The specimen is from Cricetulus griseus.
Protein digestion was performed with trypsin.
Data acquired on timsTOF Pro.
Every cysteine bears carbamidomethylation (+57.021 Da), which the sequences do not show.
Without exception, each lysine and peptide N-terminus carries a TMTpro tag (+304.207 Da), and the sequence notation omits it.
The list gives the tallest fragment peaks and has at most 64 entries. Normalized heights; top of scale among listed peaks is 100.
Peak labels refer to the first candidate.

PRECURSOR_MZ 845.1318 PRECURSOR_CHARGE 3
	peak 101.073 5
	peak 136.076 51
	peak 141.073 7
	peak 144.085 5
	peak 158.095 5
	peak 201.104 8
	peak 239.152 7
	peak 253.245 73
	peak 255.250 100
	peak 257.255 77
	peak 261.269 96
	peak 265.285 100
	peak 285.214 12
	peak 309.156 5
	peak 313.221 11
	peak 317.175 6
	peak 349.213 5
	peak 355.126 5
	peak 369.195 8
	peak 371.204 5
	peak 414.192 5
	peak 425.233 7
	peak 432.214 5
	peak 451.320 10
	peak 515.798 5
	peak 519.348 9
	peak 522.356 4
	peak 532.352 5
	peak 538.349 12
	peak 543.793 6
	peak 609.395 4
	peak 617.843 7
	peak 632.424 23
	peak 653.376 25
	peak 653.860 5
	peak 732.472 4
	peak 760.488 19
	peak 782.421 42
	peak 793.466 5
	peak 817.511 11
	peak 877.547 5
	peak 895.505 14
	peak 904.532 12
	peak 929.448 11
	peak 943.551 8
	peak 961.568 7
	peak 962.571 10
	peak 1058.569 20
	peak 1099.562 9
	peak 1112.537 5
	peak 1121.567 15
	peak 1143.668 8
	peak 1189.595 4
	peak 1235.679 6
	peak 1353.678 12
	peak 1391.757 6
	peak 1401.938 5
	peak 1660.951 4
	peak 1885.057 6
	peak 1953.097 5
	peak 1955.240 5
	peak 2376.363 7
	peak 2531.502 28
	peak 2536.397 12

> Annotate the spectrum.
y1 +K (451.320) | y2 +S (538.349) | y3 +D (653.376) | y4 +E (782.421) | y5 +L (895.505) | y6 +Y (1058.569) | b2 +TL (519.348) | b3 +L (632.424) | b4 +Q (760.488) | b5 +G (817.511) | b6 +S (904.532) | b7 +G (961.568) | b7-H2O (943.551) | imm(Y) (136.076)

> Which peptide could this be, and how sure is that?
1. TLLQGSGCLAGIYLEDSK | 0.99